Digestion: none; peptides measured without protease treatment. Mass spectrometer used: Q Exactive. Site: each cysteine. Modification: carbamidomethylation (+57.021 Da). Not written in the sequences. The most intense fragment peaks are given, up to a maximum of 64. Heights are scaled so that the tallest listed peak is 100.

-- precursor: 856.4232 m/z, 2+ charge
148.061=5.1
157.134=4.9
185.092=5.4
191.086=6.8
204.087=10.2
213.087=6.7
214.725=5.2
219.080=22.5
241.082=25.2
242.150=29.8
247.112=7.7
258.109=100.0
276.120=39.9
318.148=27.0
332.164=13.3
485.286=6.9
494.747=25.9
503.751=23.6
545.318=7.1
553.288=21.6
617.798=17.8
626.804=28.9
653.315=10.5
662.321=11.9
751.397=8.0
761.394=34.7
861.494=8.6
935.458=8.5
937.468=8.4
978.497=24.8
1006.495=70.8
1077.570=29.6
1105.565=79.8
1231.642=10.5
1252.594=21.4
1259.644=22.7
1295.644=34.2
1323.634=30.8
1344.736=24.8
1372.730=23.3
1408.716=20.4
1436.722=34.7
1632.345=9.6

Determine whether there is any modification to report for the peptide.
Yes. The peptide carries the following: oxidation on M11.

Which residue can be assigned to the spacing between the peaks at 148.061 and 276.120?
The peaks are 128.059 apart, matching glutamine (Q) with residue mass 128.059.

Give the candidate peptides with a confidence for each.
- TDLRFQSSAVM[Oxidation]ALQE, confident, 99%

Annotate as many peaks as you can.
148.06 y1; 191.09 int. M[Oxidation]A-CO; 219.08 int. M[Oxidation]A; 242.15 int. LQ; 247.11 int. VM[Oxidation]; 258.11 y2-H2O; 276.12 y2; 318.15 int. AVM[Oxidation]; 332.16 int. M[Oxidation]AL; 494.75 b9-H2O++; 503.75 b9++; 545.32 int. LRFQ; 553.29 b10++; 617.80 b11-H2O++; 626.80 b11++; 653.32 b12-H2O++; 662.32 b12++; 761.39 b6; 935.46 b8; 978.50 a9; 1006.50 b9; 1077.57 a10; 1105.57 b10; 1252.59 b11; 1259.64 b12-CH4SO; 1295.64 a12; 1323.63 b12; 1372.73 b13-CH4SO; 1408.72 a13; 1436.72 b13

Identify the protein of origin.
Histone H3.1 (H3c1, P68433, Mus musculus), residues 81 to 95; the same sequence is also encoded elsewhere (other genes: 5).

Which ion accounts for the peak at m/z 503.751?
m/z 503.751, ion b9++, the first 9 residues (TDLRFQSSA), charge 2+.

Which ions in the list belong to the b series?
b6, b8, b9, b10, b11, b12 and b13.

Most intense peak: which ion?
m/z 258.109: y2-H2O, the last 2 residues (QE), charge 1+ after loss of water.